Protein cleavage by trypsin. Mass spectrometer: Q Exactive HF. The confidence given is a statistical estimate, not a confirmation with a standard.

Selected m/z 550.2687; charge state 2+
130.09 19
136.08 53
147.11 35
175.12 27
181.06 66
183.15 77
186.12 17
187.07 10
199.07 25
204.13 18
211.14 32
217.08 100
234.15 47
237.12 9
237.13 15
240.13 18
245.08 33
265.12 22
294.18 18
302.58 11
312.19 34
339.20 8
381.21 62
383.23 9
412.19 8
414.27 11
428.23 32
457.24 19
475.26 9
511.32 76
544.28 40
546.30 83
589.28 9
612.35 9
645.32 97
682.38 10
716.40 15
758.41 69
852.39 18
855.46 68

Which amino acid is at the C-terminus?
K, that is, lysine.

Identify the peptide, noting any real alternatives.
DEPLTYFSK, 99%

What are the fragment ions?
130.09: y1-NH3
136.08: immonium Y
147.11: y1
183.15: int PL-CO
211.14: int PL
217.08: a2
234.15: y2
237.12: int TY-CO
245.08: b2
265.12: int TY
294.18: int PLT-H2O
312.19: int PLT
381.21: y3
412.19: int TYF
428.23: y7^2
475.26: int PLTY
544.28: y4
645.32: y5
758.41: y6
855.46: y7

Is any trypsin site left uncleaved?
It has none.

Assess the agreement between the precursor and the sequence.
Error -0.4 ppm vs. calculated m/z 550.2689.